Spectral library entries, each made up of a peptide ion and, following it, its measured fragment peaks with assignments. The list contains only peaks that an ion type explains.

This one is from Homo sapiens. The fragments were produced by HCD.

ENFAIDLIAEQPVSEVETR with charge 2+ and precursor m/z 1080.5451
-----
• 120.081,6 <F immonium>
• 226.082,9 <b2-H2O>
• 244.094,7 <b2>
• 276.169,9 <y2>
• 373.149,15 <b3-H2O>
• 391.162,9 <b3>
• 405.212,7 <y3>
• 444.188,30 <b4-H2O>
• 462.195,12 <b4>
• 504.277,15 <y4>
• 557.271,9 <b5-H2O>
• 672.291,12 <b6-H2O>
• 720.356,33 <y6>
• 786.367,11 <b7-NH3>
• 803.394,28 <b7>
• 916.474,76 <b8>
• 1027.503,13 <y9-NH3>
• 1044.545,12 <y9>
• 1173.568,33 <y10>
• 1244.603,100 <b11>
• 1357.703,26 <y12>
• 1585.803,16 <y14>
-----
How sure: 99%

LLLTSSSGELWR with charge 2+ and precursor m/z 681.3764
-----
• 175.119,9 <y1>
• 187.144,10 <internal-LT-CO>
• 189.086,1 <internal-TS>
• 197.129,4 <internal-LT-H2O>
• 199.181,79 <a2>
• 215.139,14 <internal-LT>
• 227.175,87 <b2>
• 310.213,4 <internal-LLT-H2O>
• 328.222,5 <internal-LLT>
• 340.259,12 <b3>
• 344.171,2 <y2-NH3>
• 361.198,7 <y2>
• 423.296,3 <b4-H2O>
• 441.306,6 <b4>
• 452.219,2 <y8-H2O++>
• 474.282,9 <y3>
• 510.327,3 <b5-H2O>
• 559.286,7 <y10-H2O++>
• 603.326,3 <y4>
• 615.824,3 <y11-H2O++>
• 660.346,19 <y5>
• 672.367,4 <prec-H2O++>
• 747.378,23 <y6>
• 834.410,37 <y7>
• 903.424,4 <y8-H2O>
• 921.442,78 <y8>
• 1004.480,4 <y9-H2O>
• 1022.490,100 <y9>
• 1117.564,6 <y10-H2O>
• 1135.575,70 <y10>
• 1248.664,3 <y11>
-----
How sure: 99%

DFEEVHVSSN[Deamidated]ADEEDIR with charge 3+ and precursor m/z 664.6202
-----
• 102.055,8 <E immonium>
• 110.072,27 <H immonium>
• 120.081,35 <F immonium>
• 159.077,2 <internal-N[Deamidated]A-CO>
• 175.119,19 <y1>
• 187.072,3 <internal-N[Deamidated]A>
• 209.139,10 <internal-VH-CO>
• 235.108,100 <a2>
• 237.135,14 <internal-VH>
• 241.081,5 <internal-EE-H2O>
• 259.092,6 <internal-EE>
• 263.102,16 <b2>
• 288.203,52 <y2>
• 336.204,2 <internal-VHV>
• 348.168,3 <internal-EVH-H2O>
• 366.177,6 <internal-EVH>
• 392.145,2 <b3>
• 403.228,3 <y3>
• 495.217,9 <internal-EEVH>
• 532.274,9 <y4>
• 643.303,2 <y5-H2O>
• 661.317,13 <y5>
• 686.799,3 <y12++>
• 757.327,2 <b6>
• 758.318,3 <y6-H2O>
• 776.341,14 <y6>
• 847.370,10 <y7>
• 856.375,3 <b7>
• 865.363,3 <y15++>
• 962.404,2 <y8>
• 1049.430,6 <y9>
• 1136.468,22 <y10>
• 1235.526,10 <y11>
-----
How sure: 99%

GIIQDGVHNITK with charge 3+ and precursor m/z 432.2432
-----
• 110.072,3 <H immonium>
• 129.103,20 <y1-H2O>
• 130.087,6 <y1-NH3>
• 143.118,100 <a2>
• 147.113,9 <y1>
• 157.097,3 <internal-GV>
• 171.113,18 <b2>
• 228.136,2 <internal-NI>
• 230.150,4 <y2-H2O>
• 242.150,20 <internal-IQ>
• 244.093,5 <internal-QD>
• 248.161,10 <y2>
• 252.110,2 <internal-HN>
• 272.125,2 <internal-DGV>
• 284.198,2 <b3>
• 357.177,5 <internal-IQD>
• 361.246,3 <y3>
• 365.195,2 <internal-HNI>
• 384.724,2 <y7++>
• 442.236,3 <y8++>
• 475.288,10 <y4>
• 497.259,6 <y9-H2O++>
• 497.754,9 <y9-NH3++>
• 506.268,2 <y9++>
• 562.807,9 <y10++>
• 594.337,1 <y5-H2O>
• 612.345,17 <y5>
• 768.437,12 <y7>
• 865.448,2 <y8-H2O>
• 883.464,29 <y8>
• 994.500,2 <y9-NH3>
-----
How sure: 99%